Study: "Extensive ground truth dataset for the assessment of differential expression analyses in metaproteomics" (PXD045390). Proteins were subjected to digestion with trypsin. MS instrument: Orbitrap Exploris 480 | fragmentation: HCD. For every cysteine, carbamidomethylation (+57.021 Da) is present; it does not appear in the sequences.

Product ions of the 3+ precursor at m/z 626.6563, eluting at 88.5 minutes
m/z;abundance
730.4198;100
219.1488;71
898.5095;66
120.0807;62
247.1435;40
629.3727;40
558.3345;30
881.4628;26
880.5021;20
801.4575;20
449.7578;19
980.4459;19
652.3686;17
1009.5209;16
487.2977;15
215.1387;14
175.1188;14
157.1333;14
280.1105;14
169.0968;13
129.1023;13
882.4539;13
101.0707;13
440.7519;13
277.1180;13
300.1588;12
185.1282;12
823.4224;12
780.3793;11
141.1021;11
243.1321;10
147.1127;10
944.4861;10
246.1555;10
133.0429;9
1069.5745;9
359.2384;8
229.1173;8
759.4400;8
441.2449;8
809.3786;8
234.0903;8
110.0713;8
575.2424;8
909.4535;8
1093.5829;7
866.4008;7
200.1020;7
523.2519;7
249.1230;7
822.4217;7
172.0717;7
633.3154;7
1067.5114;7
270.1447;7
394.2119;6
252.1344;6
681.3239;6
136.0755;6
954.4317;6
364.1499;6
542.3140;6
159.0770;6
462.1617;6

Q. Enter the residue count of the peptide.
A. Residue count: 18.

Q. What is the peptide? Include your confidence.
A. FVFESAQGNPATAAQIAR
Match confidence: firm, 99%

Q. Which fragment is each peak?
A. Imm-Q 101.0707, Imm-F 120.0807, PA-CO internal 141.1021, IA-CO internal 157.1333, SA internal 159.0770, PA internal 169.0968, GN internal 172.0717, y1 175.1188, IA internal 185.1282, AQ internal 200.1020, a2 219.1488, y2 246.1555, b2 247.1435, FE-CO internal 249.1230, PAT-H2O internal 252.1344, PAT internal 270.1447, FE internal 277.1180, y3 359.2384, FES internal 364.1499, b3 394.2119, y9-H2O²⁺ 440.7519, y9-NH3²⁺ 441.2449, y9²⁺ 449.7578, y4 487.2977, b4 523.2519, y5 558.3345, y6 629.3727, b6 681.3239, y7 730.4198, y8 801.4575, b7 809.3786, b8 866.4008, y9-H2O 880.5021, y9 898.5095, b9 980.4459, y11 1069.5745

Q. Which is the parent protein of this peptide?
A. Conserved hypothetical exported protein (RL4521, Q1MAN3, Rhizobium johnstonii), residues 60 to 77; it is shared, with other genes numbering 17.